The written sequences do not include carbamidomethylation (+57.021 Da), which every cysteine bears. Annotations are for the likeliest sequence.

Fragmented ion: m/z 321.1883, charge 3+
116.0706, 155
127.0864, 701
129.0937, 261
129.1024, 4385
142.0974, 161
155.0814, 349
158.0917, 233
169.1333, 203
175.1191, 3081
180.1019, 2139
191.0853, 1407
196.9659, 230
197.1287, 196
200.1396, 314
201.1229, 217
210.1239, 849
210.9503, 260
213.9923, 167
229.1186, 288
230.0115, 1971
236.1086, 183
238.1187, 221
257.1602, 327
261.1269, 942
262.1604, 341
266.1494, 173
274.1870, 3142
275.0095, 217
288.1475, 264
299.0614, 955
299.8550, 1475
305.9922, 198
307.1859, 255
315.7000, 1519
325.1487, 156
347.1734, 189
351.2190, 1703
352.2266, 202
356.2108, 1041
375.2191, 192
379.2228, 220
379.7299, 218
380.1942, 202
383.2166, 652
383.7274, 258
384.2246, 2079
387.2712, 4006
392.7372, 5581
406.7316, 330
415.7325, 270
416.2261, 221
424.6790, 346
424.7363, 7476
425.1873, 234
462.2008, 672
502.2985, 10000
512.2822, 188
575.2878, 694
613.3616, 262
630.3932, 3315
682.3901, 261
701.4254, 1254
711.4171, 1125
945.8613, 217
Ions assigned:
* 158.0917 = y1-NH3
* 175.1191 = y1
* 197.1287 = b2-CH4SO
* 200.1396 = internal-AK
* 201.1229 = internal-DL-CO
* 229.1186 = internal-DL
* 257.1602 = y2-NH3
* 261.1269 = b2
* 274.1870 = y2
* 288.1475 = b5²⁺
* 299.8550 = precursor-CH4SO³⁺
* 307.1859 = y5-NH3²⁺
* 315.7000 = y5²⁺
* 347.1734 = internal-M(+15.99)AK
* 351.2190 = y6²⁺
* 387.2712 = y3
* 392.7372 = y7-CH4SO²⁺
* 415.7325 = y7-H2O²⁺
* 416.2261 = y7-NH3²⁺
* 424.7363 = y7²⁺
* 462.2008 = internal-M(+15.99)AKD
* 502.2985 = y4
* 575.2878 = b5
* 613.3616 = y5-NH3
* 630.3932 = y5
* 701.4254 = y6
Peptide: IM(+15.99)AKDLVR
Estimated confidence: very high
Next best: none close
PTMs: oxidation on M2; Chemical formula: C41H76N12O12S; Precursor mass error: +0.4 ppm; Intensity explained: 67%; Bonds covered: 7 of 7; Protein match: Charged multivesicular body protein 2a (CHMP2A, O43633); Species: Homo sapiens

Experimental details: Sample source (organism): Homo sapiens. Protein digestion was performed with trypsin. Peptide fragmentation: HCD.